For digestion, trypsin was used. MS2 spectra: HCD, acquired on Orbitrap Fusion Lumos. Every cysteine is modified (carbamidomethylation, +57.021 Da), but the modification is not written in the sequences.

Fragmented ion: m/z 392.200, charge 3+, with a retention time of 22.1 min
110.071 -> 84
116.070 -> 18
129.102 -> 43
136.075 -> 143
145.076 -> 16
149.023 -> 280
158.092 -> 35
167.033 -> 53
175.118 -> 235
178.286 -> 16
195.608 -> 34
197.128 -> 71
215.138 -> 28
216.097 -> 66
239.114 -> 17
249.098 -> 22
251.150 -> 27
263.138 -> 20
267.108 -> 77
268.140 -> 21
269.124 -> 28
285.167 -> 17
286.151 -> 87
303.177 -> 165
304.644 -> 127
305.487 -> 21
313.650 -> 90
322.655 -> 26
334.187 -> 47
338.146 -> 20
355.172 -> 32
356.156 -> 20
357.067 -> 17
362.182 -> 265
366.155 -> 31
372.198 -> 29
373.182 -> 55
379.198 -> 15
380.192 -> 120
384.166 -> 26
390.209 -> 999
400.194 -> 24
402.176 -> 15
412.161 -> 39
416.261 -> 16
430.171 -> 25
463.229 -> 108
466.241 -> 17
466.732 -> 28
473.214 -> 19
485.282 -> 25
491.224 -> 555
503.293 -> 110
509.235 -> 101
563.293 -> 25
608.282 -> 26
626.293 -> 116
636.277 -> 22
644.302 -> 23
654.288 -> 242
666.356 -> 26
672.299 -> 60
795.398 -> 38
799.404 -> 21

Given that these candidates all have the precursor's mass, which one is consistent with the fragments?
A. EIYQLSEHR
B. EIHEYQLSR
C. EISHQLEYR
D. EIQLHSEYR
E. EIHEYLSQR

E

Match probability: 99%
Peak assignments: 110.071: Imm-H, 136.075: Imm-Y, 158.092: y1-NH3, 175.118: y1, 195.608: y3 2+, 215.138: a2, 216.097: SQ internal, 239.114: HE-CO internal, 249.098: HE-H2O internal, 251.150: IH internal, 267.108: HE internal, 285.167: y2-H2O, 286.151: y2-NH3, 303.177: y2, 362.182: b3-H2O, 372.198: y3-H2O, 373.182: y3-NH3, 380.192: b3, 390.209: y3, 412.161: HEY-H2O internal, 430.171: HEY internal, 466.732: y7 2+, 485.282: y4-H2O, 491.224: b4-H2O, 503.293: y4, 509.235: b4, 644.302: a5, 654.288: b5-H2O, 666.356: y5, 672.299: b5, 795.398: y6